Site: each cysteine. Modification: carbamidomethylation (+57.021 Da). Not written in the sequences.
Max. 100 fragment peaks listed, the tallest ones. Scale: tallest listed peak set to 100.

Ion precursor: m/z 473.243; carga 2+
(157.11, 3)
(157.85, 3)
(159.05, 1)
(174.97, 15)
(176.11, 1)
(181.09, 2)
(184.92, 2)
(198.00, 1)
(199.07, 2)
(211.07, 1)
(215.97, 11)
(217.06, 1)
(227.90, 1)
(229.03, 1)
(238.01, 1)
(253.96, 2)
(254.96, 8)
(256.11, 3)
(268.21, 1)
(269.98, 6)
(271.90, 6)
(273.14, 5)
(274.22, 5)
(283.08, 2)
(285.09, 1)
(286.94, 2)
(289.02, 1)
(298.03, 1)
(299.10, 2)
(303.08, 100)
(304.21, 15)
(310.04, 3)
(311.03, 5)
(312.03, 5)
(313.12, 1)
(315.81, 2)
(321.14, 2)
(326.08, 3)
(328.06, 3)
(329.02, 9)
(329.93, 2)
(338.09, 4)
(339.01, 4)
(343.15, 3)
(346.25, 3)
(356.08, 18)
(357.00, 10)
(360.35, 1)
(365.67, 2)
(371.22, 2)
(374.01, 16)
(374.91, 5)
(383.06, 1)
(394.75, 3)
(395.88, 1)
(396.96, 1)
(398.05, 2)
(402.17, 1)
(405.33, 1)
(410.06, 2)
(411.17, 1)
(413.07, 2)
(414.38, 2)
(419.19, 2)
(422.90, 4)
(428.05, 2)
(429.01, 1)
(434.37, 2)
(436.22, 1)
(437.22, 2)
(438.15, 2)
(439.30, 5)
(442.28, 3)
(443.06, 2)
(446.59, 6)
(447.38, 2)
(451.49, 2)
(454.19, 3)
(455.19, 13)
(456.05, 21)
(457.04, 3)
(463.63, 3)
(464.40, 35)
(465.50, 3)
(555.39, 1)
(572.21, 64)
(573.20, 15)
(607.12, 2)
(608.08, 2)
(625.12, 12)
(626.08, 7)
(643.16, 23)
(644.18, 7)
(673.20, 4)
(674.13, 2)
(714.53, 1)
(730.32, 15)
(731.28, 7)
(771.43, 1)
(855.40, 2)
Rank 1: TNGTPGDKR
Probability: 0.99
PTMs: none | Elemental formula: C37H64N14O15 | Theoretical neutral mass: 944.4676 Da | Share of listed intensity explained: 59% | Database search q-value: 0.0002 | From protein: GTPase Obg (obg, Q8X9K7)
Marked peaks: y1 at 174.97, b2 at 215.97, b3-H2O at 254.96, y2 at 303.08, b4-H2O at 356.08, b4 at 374.01, b4 isotope at 374.91, precursor-H2O^2+ at 464.40, y5 at 572.21, y5 isotope at 573.20, b7-H2O at 625.12, b7 at 643.16, b7 isotope at 644.18, y6 at 673.20, y6 isotope at 674.13, y7 at 730.32, y7 isotope at 731.28

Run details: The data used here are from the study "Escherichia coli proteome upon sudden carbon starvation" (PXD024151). Sample: Escherichia coli. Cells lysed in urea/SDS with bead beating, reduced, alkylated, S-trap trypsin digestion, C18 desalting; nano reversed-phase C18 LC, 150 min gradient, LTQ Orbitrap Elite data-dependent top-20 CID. Sample details: material: cells. The digestion used trypsin. Run on LTQ Orbitrap Elite, fragmented with CID. Low-resolution MS/MS; allow 0.5 m/z on fragment masses.